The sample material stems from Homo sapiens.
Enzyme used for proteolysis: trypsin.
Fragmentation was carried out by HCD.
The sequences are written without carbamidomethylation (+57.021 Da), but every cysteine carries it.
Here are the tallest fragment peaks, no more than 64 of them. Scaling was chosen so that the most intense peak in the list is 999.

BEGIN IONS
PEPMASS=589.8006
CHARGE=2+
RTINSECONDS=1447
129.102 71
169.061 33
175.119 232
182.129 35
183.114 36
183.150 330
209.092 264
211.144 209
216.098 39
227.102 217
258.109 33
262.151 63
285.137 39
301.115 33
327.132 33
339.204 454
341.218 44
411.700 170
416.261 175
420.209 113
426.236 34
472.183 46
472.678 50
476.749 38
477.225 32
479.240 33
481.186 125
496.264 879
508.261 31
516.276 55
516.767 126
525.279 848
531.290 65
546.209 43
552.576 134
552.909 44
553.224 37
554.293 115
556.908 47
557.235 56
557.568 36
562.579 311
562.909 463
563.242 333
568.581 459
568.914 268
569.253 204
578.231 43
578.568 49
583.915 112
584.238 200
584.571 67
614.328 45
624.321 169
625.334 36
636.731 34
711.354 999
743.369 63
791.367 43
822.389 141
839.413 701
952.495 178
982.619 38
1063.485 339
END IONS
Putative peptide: [Acetyl]-SPLQSQPHSR
Match probability: 99%
Molecular formula: C49H79N17O17 | Monoisotopic mass: 1177.5840 Da | Precursor error: +2.3 ppm | Matched intensity: 59% | Bonds covered: 8 of 9 | Protein: Ena/VASP-like protein (EVL, Q9UI08) | Residues: 354-363 | Organism: Homo sapiens | Neutral mass: 1177.587 Da | Residues the ladder does not order: P7-H8
What each peak is: {"y6": 711.354, "y4": 496.264, "y9++": 525.279, "y7": 839.413, "internal PLQ": 339.204, "internal PL-CO": 183.150, "b2-H2O": 209.092, "y1": 175.119, "b2": 227.102, "internal PL": 211.144, "y8": 952.495, "y7-NH3++": 411.700, "y5": 624.321, "y7-NH3": 822.389, "y9-NH3++": 516.767, "internal PLQSQ": 554.293, "y7++": 420.209, "y2": 262.151, "y9-H2O++": 516.276, "internal QS": 216.098, "y8++": 476.749, "internal PLQS": 426.236, "y4-NH3": 479.240}